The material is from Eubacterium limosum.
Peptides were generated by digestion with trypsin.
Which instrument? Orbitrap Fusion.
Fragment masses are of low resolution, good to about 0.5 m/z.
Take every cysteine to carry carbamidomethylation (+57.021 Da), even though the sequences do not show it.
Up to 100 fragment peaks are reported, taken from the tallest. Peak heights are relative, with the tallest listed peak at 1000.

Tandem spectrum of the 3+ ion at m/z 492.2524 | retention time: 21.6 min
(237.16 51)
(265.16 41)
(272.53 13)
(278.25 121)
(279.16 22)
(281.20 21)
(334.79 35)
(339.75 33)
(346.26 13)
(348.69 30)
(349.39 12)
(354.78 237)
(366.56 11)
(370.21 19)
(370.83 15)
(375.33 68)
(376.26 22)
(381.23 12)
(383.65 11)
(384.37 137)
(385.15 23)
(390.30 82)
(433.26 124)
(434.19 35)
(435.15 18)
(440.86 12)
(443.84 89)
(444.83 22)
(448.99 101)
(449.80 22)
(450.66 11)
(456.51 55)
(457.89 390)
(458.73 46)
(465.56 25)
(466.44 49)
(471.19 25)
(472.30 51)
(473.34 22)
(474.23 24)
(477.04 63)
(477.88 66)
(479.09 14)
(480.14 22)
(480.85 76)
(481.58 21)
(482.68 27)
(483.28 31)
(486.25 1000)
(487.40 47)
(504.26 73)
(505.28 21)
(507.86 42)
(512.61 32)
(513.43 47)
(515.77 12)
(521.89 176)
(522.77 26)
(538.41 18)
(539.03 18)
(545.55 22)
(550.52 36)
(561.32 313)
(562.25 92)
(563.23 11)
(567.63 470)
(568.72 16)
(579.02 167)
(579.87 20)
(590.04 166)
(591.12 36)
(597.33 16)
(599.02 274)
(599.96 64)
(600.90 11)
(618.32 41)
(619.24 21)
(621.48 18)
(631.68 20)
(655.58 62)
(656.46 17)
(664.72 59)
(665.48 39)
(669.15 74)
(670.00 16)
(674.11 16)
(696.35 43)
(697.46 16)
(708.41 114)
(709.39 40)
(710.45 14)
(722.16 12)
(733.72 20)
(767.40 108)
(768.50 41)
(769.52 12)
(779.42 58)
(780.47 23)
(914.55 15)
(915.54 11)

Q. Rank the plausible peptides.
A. FRQTYAFGAGTQK
Confidence in the match: 99%

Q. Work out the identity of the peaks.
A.
ion	m/z
y(4)	433.26
y(5)	504.26
y(6)	561.32
y(6)^2+	281.20
y(7)	708.41
y(7)^2+	354.78
y(8)	779.42
y(8)^2+	390.30
b(5)	696.35
b(6)	767.40
b(6)^2+	384.37
b(7)^2+	457.89
b(9)^2+	521.89
b(7)-H2O^2+	448.99
y(4) iso1	434.19
y(6) iso1	562.25
b(5) iso1	697.46
y(7) iso1	709.39
b(6) iso1	768.50
y(8) iso1	780.47

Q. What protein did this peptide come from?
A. Butyryl-CoA:acetate CoA-transferase (PTZ04_12760, A0ABT5UTF7), residues 272 to 284; number of other genes with the same peptide: 2.

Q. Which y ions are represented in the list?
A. y4, y5, y6, y7 and y8.

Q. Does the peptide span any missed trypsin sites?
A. After R2; 1 in total.

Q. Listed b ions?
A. b5, b6, b7 and b9.